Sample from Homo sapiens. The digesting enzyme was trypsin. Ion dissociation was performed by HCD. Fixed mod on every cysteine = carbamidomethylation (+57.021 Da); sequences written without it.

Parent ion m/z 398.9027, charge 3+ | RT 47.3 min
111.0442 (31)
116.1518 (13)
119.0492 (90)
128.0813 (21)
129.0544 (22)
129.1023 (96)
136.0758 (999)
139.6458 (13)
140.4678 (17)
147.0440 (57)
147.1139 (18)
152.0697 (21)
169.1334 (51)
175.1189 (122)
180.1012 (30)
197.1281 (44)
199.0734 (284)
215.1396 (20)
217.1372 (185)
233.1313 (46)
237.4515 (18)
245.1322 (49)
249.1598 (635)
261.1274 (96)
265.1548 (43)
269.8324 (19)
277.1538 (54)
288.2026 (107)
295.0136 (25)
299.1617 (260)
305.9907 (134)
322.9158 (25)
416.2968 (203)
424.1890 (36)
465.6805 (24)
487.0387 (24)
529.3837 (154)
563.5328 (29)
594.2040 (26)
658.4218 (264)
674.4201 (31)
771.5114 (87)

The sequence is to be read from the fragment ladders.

With m/z 398.9027 and charge 3+, the precursor has a neutral mass of 1193.686 Da.

y ladder from the C-terminus, baseline water + proton = 19.018:
y1 175.1189: +156.1011 = R
y2 288.2026: +113.0837 = L/I
y3 416.2968: +128.0942 = K
y4 529.3837: +113.0869 = L/I
y5 658.4218: +129.0381 = E
y6 771.5114: +113.0896 = L/I
Last y ion to whole peptide (MH+): 423.18 = residues not identified by this step

The b ladder begins at 1.007 (a proton) and is read from the N-terminus:
b2 277.1538: +276.1465 = a gap that may be L/I + Y (this step gives no order)
b3 424.1890: +147.0352 = M(+15.99)

Partial sequence: [276.1465 Da]M[+15.9949]LELKLR. L = Leu or Ile.

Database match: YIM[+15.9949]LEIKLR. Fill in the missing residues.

276.1465 Da is YI, whose residues add up to 276.147.
Whole peptide: calculated 1193.684 Da, measured 1193.686.

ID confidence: near certain, 99%
Fragment annotation: 136.0758 [Imm-Y], 249.1598 [a2], 658.4218 [y5], 416.2968 [y3], 529.3837 [y4], 175.1189 [y1], 288.2026 [y2], 261.1274 [IM[+15.9949] internal], 771.5114 [y6], 277.1538 [b2], 233.1313 [IM[+15.9949]-CO internal], 424.1890 [b3]